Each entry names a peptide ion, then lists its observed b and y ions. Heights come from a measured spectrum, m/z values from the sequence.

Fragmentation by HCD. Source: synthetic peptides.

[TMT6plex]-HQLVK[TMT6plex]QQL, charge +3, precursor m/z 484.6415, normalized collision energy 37
132.1019 60 y1
184.1182 40 b1 2+
248.1475 999 b2 2+
260.1605 20 y2
304.6895 400 b3 2+
354.2237 50 b4 2+
367.2291 679 b1
495.2877 719 b2
532.8527 639 b5 2+
596.8820 210 b6 2+
608.3718 270 b3
660.9113 30 b7 2+
707.4402 60 b4
745.4769 180 y4
844.5453 60 y5

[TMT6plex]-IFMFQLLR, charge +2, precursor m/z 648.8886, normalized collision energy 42
175.1190 999 y1
288.2030 120 y2
343.2543 500 b1
401.2871 70 y3
490.3227 480 b2
529.3456 50 y4
621.3632 819 b3
676.4141 110 y5
768.4316 470 b4
807.4545 140 y6
896.4902 440 b5
954.5229 370 y7
1009.5742 90 b6

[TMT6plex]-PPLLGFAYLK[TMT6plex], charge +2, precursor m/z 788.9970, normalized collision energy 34
327.2230 140 b1
376.2757 999 y1
424.2757 40 b2
489.3598 370 y2
537.3598 490 b3
650.4438 739 b4
652.4232 380 y3
707.4653 250 b5
723.4603 320 y4
854.5338 220 b6
870.5287 180 y5
925.5709 210 b7
927.5501 669 y6
1040.6342 200 y7
1088.6342 210 b8
1153.7183 70 y8
1201.7183 170 b9
1250.7710 440 y9

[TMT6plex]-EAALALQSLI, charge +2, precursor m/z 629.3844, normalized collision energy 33
132.1019 30 y1
245.1860 90 y2
332.2180 20 y3
359.2128 10 b1
430.2499 20 b2
501.2870 80 b3
614.3711 270 b4
685.4082 999 b5
798.4922 480 b6
899.5560 10 y9
926.5508 110 b7
1013.5829 80 b8

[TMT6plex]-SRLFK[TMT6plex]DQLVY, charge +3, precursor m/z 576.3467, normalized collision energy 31
182.0812 222 y1
237.1553 55 b2 2+
281.1496 111 y2
473.3033 55 b2
603.3740 999 b6 2+
667.4033 277 b7 2+
723.9453 472 b8 2+
773.4795 222 b9 2+

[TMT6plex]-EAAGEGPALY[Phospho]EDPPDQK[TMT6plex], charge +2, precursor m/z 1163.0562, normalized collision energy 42
359.2128 509 b1
376.2757 240 y1
430.2499 490 b2
501.2870 320 b3
504.3343 639 y2
558.3085 280 b4
619.3613 110 y3
687.3511 350 b5
716.4140 360 y4
744.3726 280 b6
813.4668 999 y5
841.4253 50 b7
912.4624 210 b8
928.4937 20 y6
1025.5465 80 b9
1268.5762 10 b10
1512.6456 30 b12

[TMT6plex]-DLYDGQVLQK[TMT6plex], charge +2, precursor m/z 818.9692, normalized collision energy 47
345.1971 999 b1
376.2757 180 y1
458.2812 230 b2
504.3343 90 y2
617.4184 50 y3
621.3445 80 b3
716.4868 20 y4
736.3715 190 b4
793.3929 80 b5
921.4515 90 b6
1020.5200 20 b7

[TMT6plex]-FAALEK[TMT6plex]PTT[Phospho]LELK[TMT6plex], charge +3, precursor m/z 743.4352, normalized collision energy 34
376.2757 579 y1
377.2386 310 b1
448.2757 210 b2
489.3598 440 y2
519.3129 230 b3
555.8041 30 y7 2+
559.8524 999 b6 2+
608.3787 70 b7 2+
618.4024 220 y3
632.3969 160 b4
658.9026 240 b8 2+
731.4865 470 y4
734.4330 160 y8 2+
761.4395 270 b5
870.4729 50 b11 2+
891.0150 50 y11 2+
926.5335 50 y12 2+
927.0150 40 b12 2+
1110.6010 90 y7
1118.6974 60 b6

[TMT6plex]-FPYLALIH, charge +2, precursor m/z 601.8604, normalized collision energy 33
156.0768 999 y1
269.1608 200 y2
377.2386 130 b1
382.2449 30 y3
453.2820 10 y4
637.3547 60 b3
750.4388 80 b4
821.4759 210 b5
934.5599 150 b6
1047.6440 40 b7

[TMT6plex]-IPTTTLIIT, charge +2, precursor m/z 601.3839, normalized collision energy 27
120.0655 10 y1
233.1496 180 y2
343.2543 40 b1
642.4024 30 b4
743.4501 360 b5
856.5341 999 b6
969.6182 899 b7
1082.7023 20 b8

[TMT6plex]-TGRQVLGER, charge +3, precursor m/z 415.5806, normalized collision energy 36
175.1190 999 y1
181.0951 20 y3 2+
272.6739 190 b3 2+
304.1616 40 y2
331.2179 70 b1
336.7032 90 b4 2+
361.1830 350 y3
386.2374 90 b5 2+
388.2393 90 b2
442.7794 40 b6 2+
457.7620 40 y8 2+
471.2901 170 b7 2+
474.2671 470 y4
535.8114 250 b8 2+
573.3355 180 y5
701.3940 150 y6

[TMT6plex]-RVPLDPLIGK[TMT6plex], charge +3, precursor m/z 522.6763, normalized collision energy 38
193.6393 10 b1 2+
348.2419 30 b4 2+
376.2757 30 y1
386.2713 20 b1
405.7554 999 b5 2+
433.2972 220 y2
454.2818 70 b6 2+
510.8238 60 b7 2+
546.3813 150 y3
567.3658 10 b8 2+
659.4653 30 y4
695.4766 10 b4
756.5181 260 y5
810.5035 60 b5
1020.6403 10 b7

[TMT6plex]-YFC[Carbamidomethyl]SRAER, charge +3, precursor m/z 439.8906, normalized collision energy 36
175.1190 999 y1
266.1535 20 y4 2+
304.1616 100 y2
309.6695 80 y5 2+
375.1987 320 y3
389.6849 30 y6 2+
393.2336 609 b1
463.2191 190 y7 2+
472.2365 140 b5 2+
531.2997 40 y4
540.3019 420 b2
572.2764 160 b7 2+
700.3326 110 b3
778.3624 20 y6
787.3646 40 b4
925.4308 30 y7

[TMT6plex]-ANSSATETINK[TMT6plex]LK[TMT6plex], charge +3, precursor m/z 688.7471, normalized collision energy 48
301.2073 779 b1
376.2757 999 y1
415.2502 559 b2
423.8125 60 y3 2+
480.8340 40 y4 2+
489.3598 490 y2
502.2823 480 b3
587.8998 50 y6 2+
589.3143 709 b4
660.3514 450 b5
761.3991 270 b6
846.6177 50 y3
890.4417 350 b7
960.6606 110 y4
991.4894 170 b8
1218.6163 60 b10